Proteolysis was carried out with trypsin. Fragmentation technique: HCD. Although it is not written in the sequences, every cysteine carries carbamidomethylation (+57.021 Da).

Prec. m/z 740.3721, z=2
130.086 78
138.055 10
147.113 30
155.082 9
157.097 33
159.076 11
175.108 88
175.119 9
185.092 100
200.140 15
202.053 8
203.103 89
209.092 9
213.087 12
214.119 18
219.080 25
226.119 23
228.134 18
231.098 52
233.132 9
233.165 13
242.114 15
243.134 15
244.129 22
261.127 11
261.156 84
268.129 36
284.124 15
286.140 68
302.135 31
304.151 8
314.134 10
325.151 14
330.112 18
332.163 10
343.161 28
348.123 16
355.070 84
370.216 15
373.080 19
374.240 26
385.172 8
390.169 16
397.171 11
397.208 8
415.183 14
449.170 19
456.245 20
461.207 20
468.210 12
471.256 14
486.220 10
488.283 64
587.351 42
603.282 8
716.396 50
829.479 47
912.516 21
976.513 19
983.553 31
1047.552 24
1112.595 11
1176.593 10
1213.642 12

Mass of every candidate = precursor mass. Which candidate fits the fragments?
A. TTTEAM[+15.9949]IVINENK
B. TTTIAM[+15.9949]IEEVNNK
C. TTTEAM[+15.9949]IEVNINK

It's C: TTTEAM[+15.9949]IEVNINK. A count of matched b and y ions gives 9 for A, 5 for B and 12 for C.

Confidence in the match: 99%
Fragment annotation: 147.11 is y1 | 261.16 is y2 | 374.24 is y3 | 488.28 is y4 | 587.35 is y5 | 716.40 is y6 | 829.48 is y7 | 976.51 is y8 | 1047.55 is y9 | 1176.59 is y10 | 203.10 is b2 | 304.15 is b3 | 130.09 is y1-NH3 | 244.13 is y2-NH3 | 471.26 is y4-NH3 | 912.52 is y8-CH4SO | 983.55 is y9-CH4SO | 1112.60 is y10-CH4SO | 1213.64 is y11-CH4SO | 185.09 is b2-H2O | 286.14 is b3-H2O | 415.18 is b4-H2O | 486.22 is b5-H2O | 175.11 is a2 | 200.14 is int(NI-CO) | 213.09 is int(TE-H2O) | 214.12 is int(VN) | 219.08 is int(AM[+15.9949]) | 228.13 is int(NI) | 231.10 is int(TE) | 233.13 is int(M[+15.9949]I-CO) | 243.13 is int(IE) | 261.13 is int(M[+15.9949]I) | 284.12 is int(TEA-H2O) | 302.14 is int(TEA) | 325.15 is int(EVN-H2O) | 330.11 is int(EAM[+15.9949]-H2O) | 332.16 is int(AM[+15.9949]I) | 343.16 is int(EVN) | 348.12 is int(EAM[+15.9949]) | 390.17 is int(M[+15.9949]IE) | 449.17 is int(TEAM[+15.9949]) | 456.25 is int(IEVN) | 461.21 is int(EAM[+15.9949]I)